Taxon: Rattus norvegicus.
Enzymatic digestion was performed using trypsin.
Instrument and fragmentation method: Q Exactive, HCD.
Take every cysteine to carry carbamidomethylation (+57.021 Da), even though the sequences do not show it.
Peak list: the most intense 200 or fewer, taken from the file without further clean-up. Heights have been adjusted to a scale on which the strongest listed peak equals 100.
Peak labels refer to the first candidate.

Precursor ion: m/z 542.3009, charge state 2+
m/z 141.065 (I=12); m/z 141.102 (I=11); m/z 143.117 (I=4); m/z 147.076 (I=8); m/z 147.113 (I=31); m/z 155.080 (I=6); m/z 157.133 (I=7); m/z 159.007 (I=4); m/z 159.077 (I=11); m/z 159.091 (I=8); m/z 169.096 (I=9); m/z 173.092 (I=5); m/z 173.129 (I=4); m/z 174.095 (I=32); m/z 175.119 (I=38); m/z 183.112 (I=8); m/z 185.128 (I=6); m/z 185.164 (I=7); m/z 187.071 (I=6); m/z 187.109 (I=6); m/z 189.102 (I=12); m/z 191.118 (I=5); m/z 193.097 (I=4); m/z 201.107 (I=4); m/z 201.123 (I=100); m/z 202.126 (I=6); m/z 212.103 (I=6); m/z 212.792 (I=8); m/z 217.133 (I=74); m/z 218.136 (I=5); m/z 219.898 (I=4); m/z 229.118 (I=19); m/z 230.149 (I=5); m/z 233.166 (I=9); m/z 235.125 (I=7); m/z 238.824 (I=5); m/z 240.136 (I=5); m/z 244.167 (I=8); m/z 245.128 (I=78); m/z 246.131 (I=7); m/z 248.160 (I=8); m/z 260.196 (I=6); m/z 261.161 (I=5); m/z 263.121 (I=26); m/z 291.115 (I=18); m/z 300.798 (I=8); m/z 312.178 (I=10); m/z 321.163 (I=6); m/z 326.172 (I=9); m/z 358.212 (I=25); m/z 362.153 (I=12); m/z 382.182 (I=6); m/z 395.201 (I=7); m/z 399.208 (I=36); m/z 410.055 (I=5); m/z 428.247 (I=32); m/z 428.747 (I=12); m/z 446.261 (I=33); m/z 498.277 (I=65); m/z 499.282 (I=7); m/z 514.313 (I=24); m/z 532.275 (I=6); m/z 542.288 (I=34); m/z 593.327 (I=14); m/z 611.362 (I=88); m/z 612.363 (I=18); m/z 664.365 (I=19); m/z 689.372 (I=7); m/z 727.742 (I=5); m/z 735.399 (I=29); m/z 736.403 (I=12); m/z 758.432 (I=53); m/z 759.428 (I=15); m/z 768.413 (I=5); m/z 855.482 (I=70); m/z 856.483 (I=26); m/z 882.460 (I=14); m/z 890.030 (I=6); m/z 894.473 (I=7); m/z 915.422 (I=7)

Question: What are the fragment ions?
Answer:
VS-H2O internal: 169.096
y1: 175.119
VS internal: 187.109
a2: 201.123
a2 13C: 202.126
PF-CO internal: 217.133
PF-CO internal 13C: 218.136
b2: 229.118
FI-CO internal: 233.166
PF internal: 245.128
PF internal 13C: 246.131
FI internal: 261.161
y2: 312.178
b3: 326.172
LPF internal: 358.212
y3-NH3: 382.182
y3: 399.208
y7++: 428.247
y7++ 13C: 428.747
y4: 498.277
y4 13C: 499.282
y5: 611.362
y5 13C: 612.363
y6: 758.432
y7: 855.482
y7 13C: 856.483

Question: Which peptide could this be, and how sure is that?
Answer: DLPFIVSHR - 0.99